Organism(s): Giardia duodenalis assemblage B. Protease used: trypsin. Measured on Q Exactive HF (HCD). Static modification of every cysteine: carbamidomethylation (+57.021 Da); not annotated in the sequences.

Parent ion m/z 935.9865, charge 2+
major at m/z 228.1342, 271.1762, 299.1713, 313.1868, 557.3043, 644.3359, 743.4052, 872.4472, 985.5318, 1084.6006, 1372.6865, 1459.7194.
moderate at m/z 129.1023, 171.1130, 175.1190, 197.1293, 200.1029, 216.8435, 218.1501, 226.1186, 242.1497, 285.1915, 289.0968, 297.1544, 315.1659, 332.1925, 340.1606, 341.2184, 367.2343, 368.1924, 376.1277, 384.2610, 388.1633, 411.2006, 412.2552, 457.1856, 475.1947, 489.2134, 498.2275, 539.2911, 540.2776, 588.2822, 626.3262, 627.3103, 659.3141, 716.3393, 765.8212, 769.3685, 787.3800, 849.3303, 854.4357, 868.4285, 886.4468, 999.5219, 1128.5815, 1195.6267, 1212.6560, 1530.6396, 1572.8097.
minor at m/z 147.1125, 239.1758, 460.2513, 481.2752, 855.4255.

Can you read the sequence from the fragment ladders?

The precursor is at m/z 935.9865, its charge is 2+, and its neutral mass is 1869.958 Da.

Starting from water plus a proton (19.018), the y series reads from the C-terminus:
y1 147.1125: +128.0947 = K
y2 218.1501: +71.0376 = A
y3 332.1925: +114.0424 = N
y4 460.2513: +128.0588 = Q
y5 557.3043: +97.0530 = P
y6 644.3359: +87.0316 = S
y7 743.4052: +99.0693 = V
y8 872.4472: +129.0420 = E
y9 985.5318: +113.0846 = L/I
y10 1084.6006: +99.0688 = V
y11 1212.6560: +128.0554 = Q
y12 1372.6865: +160.0305 = C(+57.02)
y13 1459.7194: +87.0329 = S
y14 1572.8097: +113.0903 = L/I
Interval from the last y ion to the full peptide (MH+): 298.16 = residues not identified by this step

The b series goes from the N-terminus, and its starting value is a proton (1.007):
b2 171.1130: +170.1057 = maybe A + V, or G + L/I; order not shown
b3 228.1342: +57.0212 = G
b4 299.1713: +71.0371 = A
b5 412.2552: +113.0839 = L/I
b7 659.3141: +247.0589 = maybe C(+57.02) + S; order not shown
b8 787.3800: +128.0659 = Q
b9 886.4468: +99.0668 = V
b10 999.5219: +113.0751 = L/I
b11 1128.5815: +129.0596 = E

Combined: [170.1057 Da]GALSCQVLEVSPQNAK. These steps give only the mass of each gap. L is written for L/I.

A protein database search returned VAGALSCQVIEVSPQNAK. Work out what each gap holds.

The gap of 170.1057 is VA, calculated 170.106.
The whole peptide comes to 1869.962 Da, against 1869.958 measured.

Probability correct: 0.99
Explained peaks: 129.1023 is y_1-18 | 147.1125 is y_1 | 171.1130 is b_2 | 200.1029 is internal AGA | 218.1501 is y_2 | 226.1186 is internal PQ | 228.1342 is b_3 | 242.1497 is internal GAL | 271.1762 is a_4 | 289.0968 is internal CQ | 299.1713 is b_4 | 313.1868 is internal AGAL | 315.1659 is y_3-17 | 332.1925 is y_3 | 340.1606 is internal PQN | 341.2184 is internal QVI | 376.1277 is internal SCQ | 384.2610 is a_5 | 388.1633 is internal CQV | 411.2006 is internal PQNA | 412.2552 is b_5 | 460.2513 is y_4 | 475.1947 is internal SCQV | 481.2752 is b_6-18 | 489.2134 is internal LSCQ | 540.2776 is y_5-17 | 557.3043 is y_5 | 626.3262 is y_6-18 | 627.3103 is y_6-17 | 644.3359 is y_6 | 659.3141 is b_7 | 743.4052 is y_7 | 769.3685 is b_8-18 | 787.3800 is b_8 | 854.4357 is y_8-18 | 855.4255 is y_8-17 | 868.4285 is b_9-18 | 872.4472 is y_8 | 886.4468 is b_9 | 985.5318 is y_9 | 999.5219 is b_10 | 1084.6006 is y_10 | 1128.5815 is b_11 | 1195.6267 is y_11-17 | 1212.6560 is y_11 | 1372.6865 is y_12 | 1459.7194 is y_13 | 1572.8097 is y_14